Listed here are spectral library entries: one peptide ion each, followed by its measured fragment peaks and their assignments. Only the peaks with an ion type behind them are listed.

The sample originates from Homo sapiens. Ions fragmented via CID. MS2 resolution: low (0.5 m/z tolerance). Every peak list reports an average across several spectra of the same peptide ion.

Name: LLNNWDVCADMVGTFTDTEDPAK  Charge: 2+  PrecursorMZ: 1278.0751
(641.2,3) = b(5)
(660.1,8) = y(6)
(739.0,5) = b(6)-17
(876.3,13) = y(8)
(958.3,6) = b(8)
(1012.1,5) = b(9)-17
(1023.3,25) = y(9)
(1024.3,5) = y(9) M+1
(1029.4,4) = b(9)
(1124.1,17) = y(10)
(1124.9,6) = y(10) M+1
(1127.3,6) = b(10)-17
(1144.5,8) = b(10)
(1145.3,5) = b(10) M+1
(1163.3,12) = y(11)-18
(1164.5,6) = y(11)-18 M+1
(1181.2,100) = y(11)
(1182.3,33) = y(11) M+1
(1374.3,28) = b(12)
(1375.3,14) = b(12) M+1
(1411.4,24) = y(13)
(1412.3,11) = y(13) M+1
(1414.5,4) = b(13)-17
(1431.3,8) = b(13)
(1509.3,3) = y(14)-17
(1514.3,3) = b(14)-18
(1515.4,6) = b(14)-17
(1526.3,21) = y(14)
(1527.3,8) = y(14) M+1
(1532.4,12) = b(14)
(1597.3,13) = y(15)
(1598.3,7) = y(15) M+1
(1700.3,37) = y(16)
(1701.5,19) = y(16) M+1
(1799.5,14) = y(17)
(1800.4,7) = y(17) M+1
(1895.5,8) = b(17)
(1914.4,16) = y(18)
(1915.5,10) = y(18) M+1
Estimated probability: 99%

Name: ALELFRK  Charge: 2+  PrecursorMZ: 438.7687
(147.0,4) = y(1)
(157.0,23) = a(2)
(185.0,22) = b(2)
(303.2,7) = y(2)
(314.1,11) = b(3)
(346.9,49) = y(5)(2+)
(403.3,32) = y(6)(2+)
(409.2,6) = b(4)-18
(429.8,23) = p-18(2+)
(450.3,34) = y(3)
(451.4,7) = y(3) M+1
(563.4,67) = y(4)
(564.4,20) = y(4) M+1
(692.5,100) = y(5)
(693.5,30) = y(5) M+1
(730.5,18) = b(6)
(731.5,9) = b(6) M+1
Estimated probability: 99%

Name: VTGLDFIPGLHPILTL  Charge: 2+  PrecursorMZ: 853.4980
(486.2,3) = b(5)
(556.3,3) = y(5)
(615.3,6) = b(6)-18
(633.4,8) = b(6)
(693.3,6) = y(6)
(728.4,26) = b(7)-18
(729.6,7) = b(7)-18 M+1
(737.8,10) = b(14)(2+)
(746.2,42) = b(7)
(788.1,8) = b(15)(2+)
(942.6,4) = y(9)-18
(943.4,3) = y(9)-18 M+1
(960.4,100) = y(9)
(961.6,45) = y(9) M+1
(1013.5,7) = b(10)
(1073.7,13) = y(10)
(1074.6,7) = y(10) M+1
(1150.4,3) = b(11)
(1151.4,2) = b(11) M+1
(1220.6,9) = y(11)
(1335.8,6) = y(12)
(1336.8,4) = y(12) M+1
Estimated probability: 99%